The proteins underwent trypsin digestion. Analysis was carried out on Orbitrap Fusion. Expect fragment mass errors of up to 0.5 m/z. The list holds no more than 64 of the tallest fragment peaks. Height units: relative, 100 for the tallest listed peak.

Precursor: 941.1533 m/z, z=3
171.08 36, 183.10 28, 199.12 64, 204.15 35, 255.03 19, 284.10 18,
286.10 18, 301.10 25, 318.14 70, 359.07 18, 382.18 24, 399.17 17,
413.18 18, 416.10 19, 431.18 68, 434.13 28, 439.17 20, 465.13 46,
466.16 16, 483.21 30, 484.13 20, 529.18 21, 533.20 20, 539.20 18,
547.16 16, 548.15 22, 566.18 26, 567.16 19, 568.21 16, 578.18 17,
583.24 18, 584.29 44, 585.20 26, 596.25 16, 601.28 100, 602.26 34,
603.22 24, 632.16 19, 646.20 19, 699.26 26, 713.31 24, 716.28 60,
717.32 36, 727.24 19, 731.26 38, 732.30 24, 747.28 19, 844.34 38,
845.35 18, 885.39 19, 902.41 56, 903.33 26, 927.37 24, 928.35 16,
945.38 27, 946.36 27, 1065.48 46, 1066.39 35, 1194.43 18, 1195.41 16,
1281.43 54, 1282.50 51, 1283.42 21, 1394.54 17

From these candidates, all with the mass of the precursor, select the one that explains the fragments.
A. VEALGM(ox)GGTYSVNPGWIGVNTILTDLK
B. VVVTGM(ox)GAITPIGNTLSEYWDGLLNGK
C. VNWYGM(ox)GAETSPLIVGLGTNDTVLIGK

B; VVVTGM(ox)GAITPIGNTLSEYWDGLLNGK.

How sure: 0.99
Peaks accounted for: 601.28 = y6; 318.14 = y3; 431.18 = y4; 199.12 = b2; 716.28 = y7; 902.41 = y8; 1281.43 = y11; 1282.50 = y11 isotope; 1065.48 = y9; 584.29 = y6-NH3; 731.26 = b8; 844.34 = b9; 717.32 = y7 isotope; 171.08 = a2; 1066.39 = y9 isotope; 204.15 = y2; 602.26 = y6 isotope; 945.38 = b10; 699.26 = y7-NH3; 903.33 = y8 isotope; 301.10 = y3-NH3 or y6++; 713.31 = b8-H2O; 927.37 = b10-H2O; 732.30 = b8 isotope; 533.20 = y9++; 885.39 = y8-NH3; 413.18 = y4-H2O; 845.35 = b9 isotope; 583.24 = y6-H2O; 1194.43 = y10; 399.17 = b4; 1394.54 = y12; 928.35 = b10-H2O isotope; 1195.41 = y10 isotope